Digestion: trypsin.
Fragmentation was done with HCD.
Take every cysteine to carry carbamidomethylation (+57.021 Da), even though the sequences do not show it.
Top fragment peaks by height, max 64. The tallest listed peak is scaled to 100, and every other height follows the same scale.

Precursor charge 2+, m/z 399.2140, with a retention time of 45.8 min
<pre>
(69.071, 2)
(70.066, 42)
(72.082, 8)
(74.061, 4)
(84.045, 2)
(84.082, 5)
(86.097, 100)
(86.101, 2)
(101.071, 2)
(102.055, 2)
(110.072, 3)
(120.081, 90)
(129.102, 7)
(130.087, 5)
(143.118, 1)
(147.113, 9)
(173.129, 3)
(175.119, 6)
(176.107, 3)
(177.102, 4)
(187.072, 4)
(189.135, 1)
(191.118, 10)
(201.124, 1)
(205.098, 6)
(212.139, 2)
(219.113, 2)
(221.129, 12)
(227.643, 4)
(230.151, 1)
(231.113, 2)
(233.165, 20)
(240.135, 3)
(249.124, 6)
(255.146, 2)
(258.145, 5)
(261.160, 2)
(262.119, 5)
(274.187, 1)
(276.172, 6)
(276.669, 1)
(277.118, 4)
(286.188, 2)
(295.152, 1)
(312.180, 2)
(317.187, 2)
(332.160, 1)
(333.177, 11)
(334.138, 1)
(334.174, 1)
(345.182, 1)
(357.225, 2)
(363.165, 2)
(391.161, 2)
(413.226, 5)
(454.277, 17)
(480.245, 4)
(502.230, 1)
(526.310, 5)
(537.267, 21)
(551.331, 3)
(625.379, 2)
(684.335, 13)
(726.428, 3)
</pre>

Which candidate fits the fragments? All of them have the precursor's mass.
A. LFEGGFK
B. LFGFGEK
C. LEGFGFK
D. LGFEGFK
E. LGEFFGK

B, i.e. LFGFGEK. Looking at matched b and y ions, we get 4 for A, 6 for B, 2 for C, 3 for D and 2 for E.

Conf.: 0.98
Fragment ions: 86.10 -> imm. L/I; 120.08 -> imm. F; 537.27 -> y5; 233.17 -> a2; 684.34 -> y6; 333.18 -> y3; 147.11 -> y1; 129.10 -> y1-H2O; 205.10 -> int(FG); 262.12 -> int(GFG); 84.08 -> imm. K-NH3; 130.09 -> y1-NH3; 258.15 -> y2-H2O; 177.10 -> int(FG-CO); 187.07 -> int(GE); 480.25 -> y4; 102.06 -> imm. E; 261.16 -> b2; 391.16 -> int(GFGE); 84.05 -> imm. E-H2O; 334.14 -> int(FGE)